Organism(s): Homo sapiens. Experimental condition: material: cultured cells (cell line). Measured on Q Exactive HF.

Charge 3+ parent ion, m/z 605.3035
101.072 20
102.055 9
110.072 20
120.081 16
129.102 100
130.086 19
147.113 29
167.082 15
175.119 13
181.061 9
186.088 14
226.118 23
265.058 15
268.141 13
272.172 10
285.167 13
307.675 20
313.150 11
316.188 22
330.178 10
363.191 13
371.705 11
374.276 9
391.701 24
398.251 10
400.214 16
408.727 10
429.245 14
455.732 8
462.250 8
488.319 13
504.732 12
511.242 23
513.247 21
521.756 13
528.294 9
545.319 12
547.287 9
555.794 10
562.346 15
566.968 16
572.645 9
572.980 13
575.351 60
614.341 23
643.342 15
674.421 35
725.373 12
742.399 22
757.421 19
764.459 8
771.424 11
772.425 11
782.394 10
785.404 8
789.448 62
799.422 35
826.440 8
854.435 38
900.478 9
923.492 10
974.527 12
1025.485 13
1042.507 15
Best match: QRLFS(+79.97)QGQDVSNKVK (very high, 99%)
Molecular formula: C74H125N24O27P
Protein match: Afadin (AFDN, P55196)
Protein positions: 1795-1809
Protein's organism: Homo sapiens
Residues the ladder does not order: Q1-R2, S5-Q6, G7-Q8, K13-V14
Matched peaks: 147.113 [y1], 374.276 [y3], 488.319 [y4], 575.351 [y5], 674.421 [y6], 789.448 [y7], 974.527 [y9], 285.167 [b2], 398.251 [b3], 545.319 [b4], 129.102 [y1-H2O], 130.086 [y1-NH3], 772.425 [y7-NH3], 900.478 [y8-NH3], 268.141 [b2-NH3], 528.294 [b4-NH3], 614.341 [b5-H3PO4], 307.675 [b5-H3PO4^2], 742.399 [b6-H3PO4], 371.705 [b6-H3PO4^2], 799.422 [b7-H3PO4], 400.214 [b7-H3PO4^2], 1042.507 [b9-H3PO4], 521.756 [b9-H3PO4^2], 785.404 [b14-H3PO4^2], 101.072 [a1], 572.645 [p-H3PO4^3], 186.088 [QG internal], 330.178 [SNK internal], 429.245 [VSNK internal], 120.081 [F immonium], 572.980 [p-H3PO4^3+i]